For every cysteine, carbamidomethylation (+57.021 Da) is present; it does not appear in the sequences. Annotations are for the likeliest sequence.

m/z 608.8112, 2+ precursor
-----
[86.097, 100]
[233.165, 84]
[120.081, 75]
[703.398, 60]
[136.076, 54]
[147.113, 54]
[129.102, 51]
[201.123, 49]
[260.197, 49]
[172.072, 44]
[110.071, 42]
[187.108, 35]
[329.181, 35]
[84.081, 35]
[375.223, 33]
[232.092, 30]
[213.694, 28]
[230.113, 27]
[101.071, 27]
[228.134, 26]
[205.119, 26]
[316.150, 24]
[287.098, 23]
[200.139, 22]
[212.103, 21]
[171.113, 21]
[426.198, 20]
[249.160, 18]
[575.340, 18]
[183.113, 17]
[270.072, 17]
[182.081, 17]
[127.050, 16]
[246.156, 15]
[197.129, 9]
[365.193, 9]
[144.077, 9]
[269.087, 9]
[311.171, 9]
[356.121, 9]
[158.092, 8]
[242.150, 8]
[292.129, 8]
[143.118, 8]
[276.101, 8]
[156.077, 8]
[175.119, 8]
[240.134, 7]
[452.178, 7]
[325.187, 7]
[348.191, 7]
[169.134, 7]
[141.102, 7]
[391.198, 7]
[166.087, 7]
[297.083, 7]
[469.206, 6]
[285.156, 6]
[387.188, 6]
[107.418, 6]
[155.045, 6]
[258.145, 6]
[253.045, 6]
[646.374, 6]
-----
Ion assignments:
ion	m/z
y1 +K	147.113
y2 +L	260.197
y3 +D	375.223
y5 +TV	575.340
y6 +A	646.374
y7 +G	703.398
b2 +NG	172.072
b3 +D	287.098
y1-H2O	129.102
b2-NH3	155.045
b3-H2O	269.087
b3-NH3	270.072
a2	144.077
internal GAT-H2O	212.103
internal GAT	230.113
internal LGA	242.150
internal NLG	285.156
internal TVD	316.150
internal GATV	329.181
internal ATVD	387.188
imm. K-NH3	84.081
imm. L/I	86.097
Proposed sequence: NGDNLGATVDLK
Assignment confidence: confident
Also possible: none
Modifications: none
Explained intensity: 45%
Cleavages seen: 8 of 11
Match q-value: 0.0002
Precursor neutral mass: 1215.608 Da
Peptide ends: one end was not made by the enzyme

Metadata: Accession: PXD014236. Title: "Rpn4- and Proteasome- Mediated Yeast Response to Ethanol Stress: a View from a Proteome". Sample: Saccharomyces cerevisiae. Experimental condition: medium: YPD. Proteolytic enzyme: trypsin. Measured on Q Exactive HF.